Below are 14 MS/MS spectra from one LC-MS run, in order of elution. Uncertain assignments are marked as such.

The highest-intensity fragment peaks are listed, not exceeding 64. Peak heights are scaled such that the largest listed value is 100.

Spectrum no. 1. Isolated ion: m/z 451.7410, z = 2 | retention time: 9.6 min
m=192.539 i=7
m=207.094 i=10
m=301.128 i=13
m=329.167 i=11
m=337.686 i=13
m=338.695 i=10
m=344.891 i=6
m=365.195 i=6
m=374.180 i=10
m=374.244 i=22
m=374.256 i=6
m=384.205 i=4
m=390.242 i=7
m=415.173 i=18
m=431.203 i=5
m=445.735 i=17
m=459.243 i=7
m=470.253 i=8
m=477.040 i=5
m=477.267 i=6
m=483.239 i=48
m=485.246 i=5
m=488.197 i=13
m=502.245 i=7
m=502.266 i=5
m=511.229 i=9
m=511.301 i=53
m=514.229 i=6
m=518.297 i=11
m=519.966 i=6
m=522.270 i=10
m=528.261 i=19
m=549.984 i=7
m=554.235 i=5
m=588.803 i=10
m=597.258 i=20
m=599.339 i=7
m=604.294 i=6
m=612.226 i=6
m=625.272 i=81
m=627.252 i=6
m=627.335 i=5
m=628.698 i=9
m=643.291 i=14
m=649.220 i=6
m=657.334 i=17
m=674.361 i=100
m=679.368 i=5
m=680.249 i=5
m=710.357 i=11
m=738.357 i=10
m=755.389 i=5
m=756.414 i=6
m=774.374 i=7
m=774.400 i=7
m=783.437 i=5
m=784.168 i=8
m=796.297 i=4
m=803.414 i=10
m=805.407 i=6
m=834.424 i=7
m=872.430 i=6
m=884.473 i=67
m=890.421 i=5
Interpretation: unassigned

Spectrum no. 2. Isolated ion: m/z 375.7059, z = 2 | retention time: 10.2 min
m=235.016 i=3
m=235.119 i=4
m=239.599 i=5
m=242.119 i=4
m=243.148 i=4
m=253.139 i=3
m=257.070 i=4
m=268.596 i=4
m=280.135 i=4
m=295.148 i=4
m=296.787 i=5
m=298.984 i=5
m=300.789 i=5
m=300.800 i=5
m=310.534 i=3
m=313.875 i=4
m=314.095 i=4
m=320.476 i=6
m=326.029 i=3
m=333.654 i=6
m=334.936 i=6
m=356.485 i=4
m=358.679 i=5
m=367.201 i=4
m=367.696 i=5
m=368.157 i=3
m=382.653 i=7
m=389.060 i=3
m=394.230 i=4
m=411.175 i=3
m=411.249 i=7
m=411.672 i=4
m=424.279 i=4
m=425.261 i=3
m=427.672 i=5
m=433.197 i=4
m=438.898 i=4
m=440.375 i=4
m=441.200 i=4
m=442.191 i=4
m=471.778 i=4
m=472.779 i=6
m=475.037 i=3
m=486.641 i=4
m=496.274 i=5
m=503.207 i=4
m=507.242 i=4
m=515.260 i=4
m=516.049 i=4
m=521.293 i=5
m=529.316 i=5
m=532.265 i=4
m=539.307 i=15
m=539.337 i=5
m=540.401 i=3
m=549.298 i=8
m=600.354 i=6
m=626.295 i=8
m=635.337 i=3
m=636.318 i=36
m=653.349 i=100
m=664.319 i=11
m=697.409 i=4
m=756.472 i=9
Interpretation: no confident match

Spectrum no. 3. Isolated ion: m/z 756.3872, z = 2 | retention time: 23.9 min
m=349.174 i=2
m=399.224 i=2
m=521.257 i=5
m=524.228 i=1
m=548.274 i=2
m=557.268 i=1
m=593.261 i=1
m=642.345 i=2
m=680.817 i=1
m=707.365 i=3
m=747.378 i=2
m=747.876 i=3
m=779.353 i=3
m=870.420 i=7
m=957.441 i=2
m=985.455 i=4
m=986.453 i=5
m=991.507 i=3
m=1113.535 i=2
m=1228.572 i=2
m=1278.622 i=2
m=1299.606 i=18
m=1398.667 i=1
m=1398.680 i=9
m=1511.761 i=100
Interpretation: not identified

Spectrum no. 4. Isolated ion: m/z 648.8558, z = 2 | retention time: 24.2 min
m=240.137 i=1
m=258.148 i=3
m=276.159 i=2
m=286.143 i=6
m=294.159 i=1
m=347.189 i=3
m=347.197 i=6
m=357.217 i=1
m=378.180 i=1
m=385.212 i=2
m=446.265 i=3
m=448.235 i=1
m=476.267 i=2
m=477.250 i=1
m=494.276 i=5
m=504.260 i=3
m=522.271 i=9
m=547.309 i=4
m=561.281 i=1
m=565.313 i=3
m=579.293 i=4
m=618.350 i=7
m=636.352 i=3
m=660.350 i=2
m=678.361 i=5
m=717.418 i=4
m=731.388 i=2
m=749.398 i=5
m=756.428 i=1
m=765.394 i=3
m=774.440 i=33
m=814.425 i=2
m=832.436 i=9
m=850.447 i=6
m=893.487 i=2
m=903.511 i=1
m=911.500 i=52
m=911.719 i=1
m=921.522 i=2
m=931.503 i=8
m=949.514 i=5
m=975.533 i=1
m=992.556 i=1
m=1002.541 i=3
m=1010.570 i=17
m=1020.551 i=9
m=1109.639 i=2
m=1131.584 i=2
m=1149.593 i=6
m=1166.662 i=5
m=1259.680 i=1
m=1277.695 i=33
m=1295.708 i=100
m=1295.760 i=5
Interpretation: unassigned

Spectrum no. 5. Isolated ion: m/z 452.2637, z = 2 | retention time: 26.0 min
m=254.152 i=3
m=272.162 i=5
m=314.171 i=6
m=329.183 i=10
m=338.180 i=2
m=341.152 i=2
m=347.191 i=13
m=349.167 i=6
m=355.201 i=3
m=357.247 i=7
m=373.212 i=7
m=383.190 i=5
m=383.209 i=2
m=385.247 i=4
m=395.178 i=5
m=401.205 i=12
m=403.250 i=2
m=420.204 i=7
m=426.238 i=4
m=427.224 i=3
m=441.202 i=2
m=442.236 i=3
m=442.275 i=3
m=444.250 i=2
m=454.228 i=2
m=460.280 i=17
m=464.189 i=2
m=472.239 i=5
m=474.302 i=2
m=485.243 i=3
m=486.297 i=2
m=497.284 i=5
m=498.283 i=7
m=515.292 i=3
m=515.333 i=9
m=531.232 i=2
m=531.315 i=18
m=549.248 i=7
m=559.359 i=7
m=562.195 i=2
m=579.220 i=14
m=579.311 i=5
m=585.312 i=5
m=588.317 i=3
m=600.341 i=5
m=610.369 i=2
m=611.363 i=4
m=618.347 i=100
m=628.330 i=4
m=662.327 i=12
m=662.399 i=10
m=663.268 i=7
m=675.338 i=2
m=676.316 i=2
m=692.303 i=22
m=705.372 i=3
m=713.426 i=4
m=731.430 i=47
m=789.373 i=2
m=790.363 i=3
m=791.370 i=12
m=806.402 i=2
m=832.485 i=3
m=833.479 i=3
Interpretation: ATISALEAK
Reliability: 98%
Fragment assignments:
mz,ion
618.347,y6
731.430,y7
531.315,y5
460.280,y4
347.191,y3
401.205,internal SALE
329.183,y3-H2O
373.212,b4
314.171,internal ALE
600.341,y6-H2O
272.162,internal ISA
385.247,internal ISAL
713.426,y7-H2O
426.238,b5-H2O
355.201,b4-H2O
832.485,y8
254.152,internal ISA-H2O
444.250,b5

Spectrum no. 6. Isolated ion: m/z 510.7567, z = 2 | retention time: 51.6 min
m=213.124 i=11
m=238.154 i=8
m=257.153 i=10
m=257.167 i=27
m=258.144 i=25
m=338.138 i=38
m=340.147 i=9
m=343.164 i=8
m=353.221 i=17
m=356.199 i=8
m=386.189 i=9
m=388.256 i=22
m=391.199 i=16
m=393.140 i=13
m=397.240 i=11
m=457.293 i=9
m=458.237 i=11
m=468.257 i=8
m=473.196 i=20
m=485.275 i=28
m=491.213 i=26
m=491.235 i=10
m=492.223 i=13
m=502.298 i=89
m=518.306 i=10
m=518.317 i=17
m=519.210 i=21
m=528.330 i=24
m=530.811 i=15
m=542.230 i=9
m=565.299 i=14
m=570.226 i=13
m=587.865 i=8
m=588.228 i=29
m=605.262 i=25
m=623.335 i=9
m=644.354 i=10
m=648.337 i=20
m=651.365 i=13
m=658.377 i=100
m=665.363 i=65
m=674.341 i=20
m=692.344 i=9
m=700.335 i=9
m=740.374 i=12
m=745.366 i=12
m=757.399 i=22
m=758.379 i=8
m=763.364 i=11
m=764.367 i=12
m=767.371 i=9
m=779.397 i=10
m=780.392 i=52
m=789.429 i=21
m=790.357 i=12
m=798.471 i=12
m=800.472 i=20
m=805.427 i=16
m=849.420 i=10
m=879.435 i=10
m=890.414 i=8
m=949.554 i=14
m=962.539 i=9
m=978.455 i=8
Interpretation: none found

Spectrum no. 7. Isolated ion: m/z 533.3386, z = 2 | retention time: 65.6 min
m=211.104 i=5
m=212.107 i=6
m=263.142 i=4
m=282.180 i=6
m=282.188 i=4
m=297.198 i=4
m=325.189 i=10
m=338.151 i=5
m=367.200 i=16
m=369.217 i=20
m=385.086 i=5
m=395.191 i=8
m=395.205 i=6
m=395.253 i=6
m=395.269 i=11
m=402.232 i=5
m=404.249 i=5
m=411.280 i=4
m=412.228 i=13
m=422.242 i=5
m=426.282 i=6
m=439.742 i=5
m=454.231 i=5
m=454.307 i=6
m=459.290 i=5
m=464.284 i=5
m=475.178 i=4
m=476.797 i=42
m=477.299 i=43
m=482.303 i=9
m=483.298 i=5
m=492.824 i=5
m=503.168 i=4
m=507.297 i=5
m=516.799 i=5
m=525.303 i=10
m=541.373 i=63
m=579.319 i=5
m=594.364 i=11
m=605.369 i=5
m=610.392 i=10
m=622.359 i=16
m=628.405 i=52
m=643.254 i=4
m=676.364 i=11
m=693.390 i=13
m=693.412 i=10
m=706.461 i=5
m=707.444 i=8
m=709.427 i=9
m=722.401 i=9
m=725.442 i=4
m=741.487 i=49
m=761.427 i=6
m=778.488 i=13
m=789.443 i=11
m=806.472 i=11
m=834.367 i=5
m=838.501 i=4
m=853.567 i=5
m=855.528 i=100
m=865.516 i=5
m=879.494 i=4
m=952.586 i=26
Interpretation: LPNLSPLAIK
Reliability: 98%
Fragment assignments:
mz,ion
855.528,y8
541.373,y5
628.405,y6
741.487,y7
477.299,y9 2+ 13C
476.797,y9 2+
952.586,y9
369.217,internal SPLA
622.359,b6
778.488,a8
594.364,a6
806.472,b8
395.269,internal PLAI
325.189,b3
525.303,b5
610.392,y6-H2O
282.180,internal PLA
507.297,b5-H2O
838.501,y8-NH3

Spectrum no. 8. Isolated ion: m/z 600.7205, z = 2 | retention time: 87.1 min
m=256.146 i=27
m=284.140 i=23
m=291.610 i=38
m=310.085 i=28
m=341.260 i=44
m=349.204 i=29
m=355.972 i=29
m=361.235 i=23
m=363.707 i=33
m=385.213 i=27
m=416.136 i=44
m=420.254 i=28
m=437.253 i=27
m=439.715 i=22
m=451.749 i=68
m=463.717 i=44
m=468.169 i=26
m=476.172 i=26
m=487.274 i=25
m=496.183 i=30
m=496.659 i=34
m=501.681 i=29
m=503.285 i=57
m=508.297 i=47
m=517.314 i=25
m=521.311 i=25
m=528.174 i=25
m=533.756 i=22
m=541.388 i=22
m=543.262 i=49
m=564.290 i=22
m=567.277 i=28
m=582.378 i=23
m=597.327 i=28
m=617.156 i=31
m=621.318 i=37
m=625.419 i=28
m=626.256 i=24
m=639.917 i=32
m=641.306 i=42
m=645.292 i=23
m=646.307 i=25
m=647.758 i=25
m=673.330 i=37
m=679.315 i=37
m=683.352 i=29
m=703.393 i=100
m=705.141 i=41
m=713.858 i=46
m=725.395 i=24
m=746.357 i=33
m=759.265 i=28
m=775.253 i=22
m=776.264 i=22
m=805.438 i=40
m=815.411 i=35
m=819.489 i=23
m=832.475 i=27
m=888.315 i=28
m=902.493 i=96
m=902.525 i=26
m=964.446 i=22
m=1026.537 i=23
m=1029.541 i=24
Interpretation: unknown

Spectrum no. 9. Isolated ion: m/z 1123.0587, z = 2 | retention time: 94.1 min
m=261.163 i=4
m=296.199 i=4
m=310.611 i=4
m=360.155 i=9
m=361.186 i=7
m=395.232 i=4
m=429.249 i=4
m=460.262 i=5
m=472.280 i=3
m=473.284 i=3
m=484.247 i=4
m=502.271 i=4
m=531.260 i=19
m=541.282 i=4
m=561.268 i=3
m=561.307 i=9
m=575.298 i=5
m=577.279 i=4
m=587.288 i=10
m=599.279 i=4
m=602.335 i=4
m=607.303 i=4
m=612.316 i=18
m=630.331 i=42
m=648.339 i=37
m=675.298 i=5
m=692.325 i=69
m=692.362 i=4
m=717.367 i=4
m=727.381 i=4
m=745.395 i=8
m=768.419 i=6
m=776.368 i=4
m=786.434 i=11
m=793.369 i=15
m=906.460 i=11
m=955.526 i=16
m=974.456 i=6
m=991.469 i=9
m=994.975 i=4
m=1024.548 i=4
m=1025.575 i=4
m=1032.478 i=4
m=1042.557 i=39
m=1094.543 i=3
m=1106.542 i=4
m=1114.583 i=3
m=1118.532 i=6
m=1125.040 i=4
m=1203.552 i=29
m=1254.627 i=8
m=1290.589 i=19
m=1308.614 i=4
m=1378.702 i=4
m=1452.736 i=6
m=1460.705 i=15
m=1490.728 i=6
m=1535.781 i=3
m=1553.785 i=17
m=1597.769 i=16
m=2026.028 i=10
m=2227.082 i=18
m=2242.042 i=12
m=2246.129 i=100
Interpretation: no peptide assigned

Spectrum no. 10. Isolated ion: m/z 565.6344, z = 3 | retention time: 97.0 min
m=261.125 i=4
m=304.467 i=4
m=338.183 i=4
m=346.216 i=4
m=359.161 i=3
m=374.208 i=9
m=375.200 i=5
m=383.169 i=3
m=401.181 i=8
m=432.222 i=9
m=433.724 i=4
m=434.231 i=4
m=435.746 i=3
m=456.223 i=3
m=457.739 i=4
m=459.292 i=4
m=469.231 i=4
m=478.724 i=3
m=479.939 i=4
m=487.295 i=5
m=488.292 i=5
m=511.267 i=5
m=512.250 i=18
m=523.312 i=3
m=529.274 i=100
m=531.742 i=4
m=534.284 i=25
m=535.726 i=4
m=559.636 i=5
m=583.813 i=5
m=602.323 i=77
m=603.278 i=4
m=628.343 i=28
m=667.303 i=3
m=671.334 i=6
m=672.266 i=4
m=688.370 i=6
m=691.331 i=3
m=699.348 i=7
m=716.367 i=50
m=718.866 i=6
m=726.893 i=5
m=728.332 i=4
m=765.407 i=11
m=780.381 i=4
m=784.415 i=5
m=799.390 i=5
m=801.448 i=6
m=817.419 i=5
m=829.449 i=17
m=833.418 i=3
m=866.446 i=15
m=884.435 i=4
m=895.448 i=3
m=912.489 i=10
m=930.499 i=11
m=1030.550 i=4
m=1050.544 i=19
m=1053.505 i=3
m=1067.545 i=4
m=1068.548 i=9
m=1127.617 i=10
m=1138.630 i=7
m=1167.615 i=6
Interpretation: none found

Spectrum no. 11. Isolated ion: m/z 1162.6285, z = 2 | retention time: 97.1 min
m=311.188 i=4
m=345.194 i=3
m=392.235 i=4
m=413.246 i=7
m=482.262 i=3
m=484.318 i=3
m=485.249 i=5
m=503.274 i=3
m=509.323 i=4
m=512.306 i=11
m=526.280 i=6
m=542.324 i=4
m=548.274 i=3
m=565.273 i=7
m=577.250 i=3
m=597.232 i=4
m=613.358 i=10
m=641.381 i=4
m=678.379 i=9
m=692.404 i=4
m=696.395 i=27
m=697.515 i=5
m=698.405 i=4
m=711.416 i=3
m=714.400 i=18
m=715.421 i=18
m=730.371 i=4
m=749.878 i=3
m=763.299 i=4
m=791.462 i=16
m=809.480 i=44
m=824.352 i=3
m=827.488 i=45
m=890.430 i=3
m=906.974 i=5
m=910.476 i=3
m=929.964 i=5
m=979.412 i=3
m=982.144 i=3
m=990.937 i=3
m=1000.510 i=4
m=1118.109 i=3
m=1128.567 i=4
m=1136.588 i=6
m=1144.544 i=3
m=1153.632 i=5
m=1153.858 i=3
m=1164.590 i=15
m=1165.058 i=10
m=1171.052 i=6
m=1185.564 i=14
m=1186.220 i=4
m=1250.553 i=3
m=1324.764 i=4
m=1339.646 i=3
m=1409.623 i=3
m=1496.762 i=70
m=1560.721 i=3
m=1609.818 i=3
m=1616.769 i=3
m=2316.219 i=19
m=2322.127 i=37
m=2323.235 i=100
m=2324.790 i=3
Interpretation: unassigned

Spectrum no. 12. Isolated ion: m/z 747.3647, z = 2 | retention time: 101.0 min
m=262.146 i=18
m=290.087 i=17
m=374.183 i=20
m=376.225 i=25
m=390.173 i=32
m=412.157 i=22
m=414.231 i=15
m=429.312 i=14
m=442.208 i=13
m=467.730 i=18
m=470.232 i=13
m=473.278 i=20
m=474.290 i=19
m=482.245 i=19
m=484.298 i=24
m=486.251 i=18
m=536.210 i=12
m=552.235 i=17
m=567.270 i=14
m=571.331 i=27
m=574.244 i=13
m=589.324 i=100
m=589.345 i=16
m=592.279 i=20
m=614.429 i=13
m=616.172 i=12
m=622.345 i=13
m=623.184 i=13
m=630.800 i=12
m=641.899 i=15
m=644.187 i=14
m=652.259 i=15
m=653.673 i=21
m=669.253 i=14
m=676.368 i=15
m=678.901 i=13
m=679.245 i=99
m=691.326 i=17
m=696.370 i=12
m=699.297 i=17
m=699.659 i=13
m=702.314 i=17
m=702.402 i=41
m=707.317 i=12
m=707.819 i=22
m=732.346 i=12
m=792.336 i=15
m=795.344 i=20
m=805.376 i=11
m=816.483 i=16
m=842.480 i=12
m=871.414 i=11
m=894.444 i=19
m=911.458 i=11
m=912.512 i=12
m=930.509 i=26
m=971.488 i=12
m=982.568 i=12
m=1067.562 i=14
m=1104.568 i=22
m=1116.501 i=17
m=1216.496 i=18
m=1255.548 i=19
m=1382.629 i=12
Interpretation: unknown

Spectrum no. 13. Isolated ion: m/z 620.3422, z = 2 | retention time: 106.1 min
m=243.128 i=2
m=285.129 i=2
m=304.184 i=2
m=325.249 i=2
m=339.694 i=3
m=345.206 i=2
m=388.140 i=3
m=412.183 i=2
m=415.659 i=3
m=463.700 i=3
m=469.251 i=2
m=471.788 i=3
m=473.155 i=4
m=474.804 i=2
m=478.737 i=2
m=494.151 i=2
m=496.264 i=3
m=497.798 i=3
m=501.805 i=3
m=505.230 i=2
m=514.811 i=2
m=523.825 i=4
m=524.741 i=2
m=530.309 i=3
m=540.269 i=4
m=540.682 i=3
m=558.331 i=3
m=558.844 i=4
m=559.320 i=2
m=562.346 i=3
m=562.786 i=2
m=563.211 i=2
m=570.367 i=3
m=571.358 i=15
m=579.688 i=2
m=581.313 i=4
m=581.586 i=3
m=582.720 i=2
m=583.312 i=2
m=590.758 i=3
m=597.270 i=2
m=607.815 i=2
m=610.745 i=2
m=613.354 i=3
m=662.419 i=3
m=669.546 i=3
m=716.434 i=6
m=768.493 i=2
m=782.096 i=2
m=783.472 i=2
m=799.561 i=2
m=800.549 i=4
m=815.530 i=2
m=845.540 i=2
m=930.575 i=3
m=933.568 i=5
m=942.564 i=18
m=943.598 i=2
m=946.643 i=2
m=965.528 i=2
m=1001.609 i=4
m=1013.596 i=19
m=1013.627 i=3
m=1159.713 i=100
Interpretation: no confident match

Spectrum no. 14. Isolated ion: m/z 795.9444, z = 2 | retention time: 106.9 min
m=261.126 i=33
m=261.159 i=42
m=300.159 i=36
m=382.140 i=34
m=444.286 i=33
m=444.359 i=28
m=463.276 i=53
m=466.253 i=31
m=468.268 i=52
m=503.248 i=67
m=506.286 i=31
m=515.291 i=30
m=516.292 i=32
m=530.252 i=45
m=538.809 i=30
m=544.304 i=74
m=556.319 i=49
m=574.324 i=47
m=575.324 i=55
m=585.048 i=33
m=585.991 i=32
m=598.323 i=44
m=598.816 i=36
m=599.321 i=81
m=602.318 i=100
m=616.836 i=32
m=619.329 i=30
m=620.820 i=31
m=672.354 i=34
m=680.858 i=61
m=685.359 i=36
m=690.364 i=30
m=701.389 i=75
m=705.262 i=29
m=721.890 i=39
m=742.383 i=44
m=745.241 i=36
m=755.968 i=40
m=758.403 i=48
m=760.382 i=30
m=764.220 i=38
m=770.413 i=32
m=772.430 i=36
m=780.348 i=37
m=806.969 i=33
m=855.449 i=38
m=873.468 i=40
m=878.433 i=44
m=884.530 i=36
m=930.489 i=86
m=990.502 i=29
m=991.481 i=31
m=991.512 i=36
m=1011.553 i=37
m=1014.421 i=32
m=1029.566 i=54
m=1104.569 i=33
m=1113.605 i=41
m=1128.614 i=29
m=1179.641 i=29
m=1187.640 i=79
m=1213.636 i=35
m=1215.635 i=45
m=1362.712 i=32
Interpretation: unidentified

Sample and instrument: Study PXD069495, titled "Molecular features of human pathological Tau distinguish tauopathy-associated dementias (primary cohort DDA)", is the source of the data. The sample is from Homo sapiens. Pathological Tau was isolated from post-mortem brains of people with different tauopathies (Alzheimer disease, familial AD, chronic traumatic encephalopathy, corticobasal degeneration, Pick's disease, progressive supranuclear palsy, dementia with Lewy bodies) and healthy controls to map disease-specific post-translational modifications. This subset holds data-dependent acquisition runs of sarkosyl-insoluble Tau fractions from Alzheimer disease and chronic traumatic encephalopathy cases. Proteolytic enzyme: trypsin. The instrument in this experiment was timsTOF Pro.